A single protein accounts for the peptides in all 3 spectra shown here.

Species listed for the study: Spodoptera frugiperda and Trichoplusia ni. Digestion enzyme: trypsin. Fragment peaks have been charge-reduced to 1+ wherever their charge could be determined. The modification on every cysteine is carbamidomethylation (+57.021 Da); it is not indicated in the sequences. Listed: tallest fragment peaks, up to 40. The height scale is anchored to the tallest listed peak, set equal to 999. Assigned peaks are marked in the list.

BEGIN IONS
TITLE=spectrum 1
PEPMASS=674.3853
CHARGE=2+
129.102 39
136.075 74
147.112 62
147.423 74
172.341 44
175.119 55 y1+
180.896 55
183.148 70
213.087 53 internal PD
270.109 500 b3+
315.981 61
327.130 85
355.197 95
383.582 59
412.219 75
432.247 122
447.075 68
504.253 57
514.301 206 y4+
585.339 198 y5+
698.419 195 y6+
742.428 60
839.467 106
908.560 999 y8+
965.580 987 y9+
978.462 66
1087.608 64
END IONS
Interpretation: GPDLGPLLAPELR 99%

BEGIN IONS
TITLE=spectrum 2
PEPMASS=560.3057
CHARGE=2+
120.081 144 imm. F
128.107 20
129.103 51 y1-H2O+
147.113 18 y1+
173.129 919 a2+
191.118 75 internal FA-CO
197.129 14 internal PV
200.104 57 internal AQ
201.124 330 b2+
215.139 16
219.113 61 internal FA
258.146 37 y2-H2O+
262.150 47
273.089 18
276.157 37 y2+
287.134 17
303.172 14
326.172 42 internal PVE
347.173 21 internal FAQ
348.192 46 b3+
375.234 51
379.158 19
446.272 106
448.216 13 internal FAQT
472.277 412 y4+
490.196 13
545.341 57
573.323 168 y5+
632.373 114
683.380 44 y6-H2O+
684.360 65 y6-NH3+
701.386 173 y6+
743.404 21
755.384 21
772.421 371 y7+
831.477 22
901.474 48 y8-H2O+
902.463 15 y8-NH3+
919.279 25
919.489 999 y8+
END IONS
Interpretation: TVFAQTPVEK 99%

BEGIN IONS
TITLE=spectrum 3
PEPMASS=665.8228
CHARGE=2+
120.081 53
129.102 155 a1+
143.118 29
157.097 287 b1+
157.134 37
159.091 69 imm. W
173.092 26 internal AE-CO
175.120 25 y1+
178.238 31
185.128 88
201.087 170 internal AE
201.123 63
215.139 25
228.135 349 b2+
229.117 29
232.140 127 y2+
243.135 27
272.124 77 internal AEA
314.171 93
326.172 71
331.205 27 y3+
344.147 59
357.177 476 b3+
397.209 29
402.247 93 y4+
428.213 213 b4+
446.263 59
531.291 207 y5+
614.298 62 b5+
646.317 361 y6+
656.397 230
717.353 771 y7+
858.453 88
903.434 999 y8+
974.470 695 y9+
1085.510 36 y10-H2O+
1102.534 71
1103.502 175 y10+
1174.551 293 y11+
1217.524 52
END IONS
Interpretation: (+43.01)-LAEAWADEAVGR 90%

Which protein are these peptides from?
Very long-chain specific acyl-CoA dehydrogenase, mitochondrial (LOC113500974, A0A7E5WBC8, Trichoplusia ni).

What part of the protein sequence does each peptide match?
TVFAQTPVEK (243-252), GPDLGPLLAPELR (499-511), LAEAWADEAVGR (583-594).

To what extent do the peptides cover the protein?
Coverage by residue: 35 of 635 (6%).